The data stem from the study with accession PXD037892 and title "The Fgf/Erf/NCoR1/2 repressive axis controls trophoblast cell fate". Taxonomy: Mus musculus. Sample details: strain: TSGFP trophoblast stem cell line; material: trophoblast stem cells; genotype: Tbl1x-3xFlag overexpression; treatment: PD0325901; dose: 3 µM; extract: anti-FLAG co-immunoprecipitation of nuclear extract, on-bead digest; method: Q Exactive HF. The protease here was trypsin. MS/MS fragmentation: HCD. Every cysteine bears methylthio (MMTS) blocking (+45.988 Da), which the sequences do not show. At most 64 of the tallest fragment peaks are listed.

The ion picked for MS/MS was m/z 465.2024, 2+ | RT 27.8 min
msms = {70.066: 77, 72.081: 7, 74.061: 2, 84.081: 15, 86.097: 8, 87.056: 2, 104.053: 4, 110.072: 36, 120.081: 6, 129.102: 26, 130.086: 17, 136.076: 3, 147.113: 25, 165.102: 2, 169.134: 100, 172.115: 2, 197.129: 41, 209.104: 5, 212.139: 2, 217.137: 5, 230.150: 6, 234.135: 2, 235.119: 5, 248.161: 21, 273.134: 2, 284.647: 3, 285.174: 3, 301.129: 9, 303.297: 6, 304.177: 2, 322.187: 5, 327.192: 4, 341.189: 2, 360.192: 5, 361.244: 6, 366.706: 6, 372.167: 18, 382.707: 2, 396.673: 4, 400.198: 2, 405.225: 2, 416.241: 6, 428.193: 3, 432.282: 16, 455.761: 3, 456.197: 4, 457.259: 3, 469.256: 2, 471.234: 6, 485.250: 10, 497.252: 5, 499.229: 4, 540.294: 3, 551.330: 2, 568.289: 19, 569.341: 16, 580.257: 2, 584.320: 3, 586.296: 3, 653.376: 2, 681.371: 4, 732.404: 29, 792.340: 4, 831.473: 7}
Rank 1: HPDCANVK [confident, 98%]
Mods: only the fixed ones
Molecular formula: C37H60N12O12S2
Calculated mass: 928.3895 Da
Precursor error: +0.8 ppm
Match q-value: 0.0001
From protein: E3 ubiquitin-protein ligase TRIP12 (Trip12, G5E870)
Location: 1306-1313
Species: Mus musculus
Order taken from the database: C4-V7
Annotation: 147.113 = y1, 580.257 = y5, 792.340 = y7, 396.673 = y7^2, 235.119 = b2, 129.102 = y1-H2O, 130.086 = y1-NH3, 456.197 = prec-H2O^2, 70.066 = immonium P, 72.081 = immonium V, 84.081 = immonium K-NH3, 87.056 = immonium N, 110.072 = immonium H